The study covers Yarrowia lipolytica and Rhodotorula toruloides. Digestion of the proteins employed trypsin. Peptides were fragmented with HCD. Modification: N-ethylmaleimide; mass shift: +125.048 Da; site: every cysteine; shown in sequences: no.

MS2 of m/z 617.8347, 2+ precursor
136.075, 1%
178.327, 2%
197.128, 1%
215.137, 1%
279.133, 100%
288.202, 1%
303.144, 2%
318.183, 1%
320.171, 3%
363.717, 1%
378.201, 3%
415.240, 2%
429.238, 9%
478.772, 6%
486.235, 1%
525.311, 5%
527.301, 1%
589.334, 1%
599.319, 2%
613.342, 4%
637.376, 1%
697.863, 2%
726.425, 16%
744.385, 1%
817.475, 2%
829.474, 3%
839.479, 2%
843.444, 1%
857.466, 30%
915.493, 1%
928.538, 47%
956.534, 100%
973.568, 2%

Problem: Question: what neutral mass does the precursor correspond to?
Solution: 1233.655 Da, found by subtracting 1.00728 from the m/z and multiplying the difference by 2.

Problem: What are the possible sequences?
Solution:
* YRPPVIMVPY	0.99

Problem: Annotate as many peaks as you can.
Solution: 136.075 Y immonium; 197.128 PV internal; 279.133 y2; 303.144 b2-NH3; 320.171 b2; 363.717 b6 2+; 378.201 y3; 429.238 b7 2+; 478.772 b8 2+; 527.301 b9 2+; 613.342 b5; 637.376 PPVIMV internal; 726.425 b6; 829.474 a7; 857.466 b7; 915.493 y8; 928.538 a8; 956.534 b8

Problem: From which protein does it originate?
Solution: sterol 22-desaturase (Rt10032_c07g3087, A0A511KFB2, Rhodotorula toruloides), residues 377 to 386; number of other genes with the same peptide: 3.

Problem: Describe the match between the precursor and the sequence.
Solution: Calculation gives m/z 617.8363, hence an error of -2.6 ppm.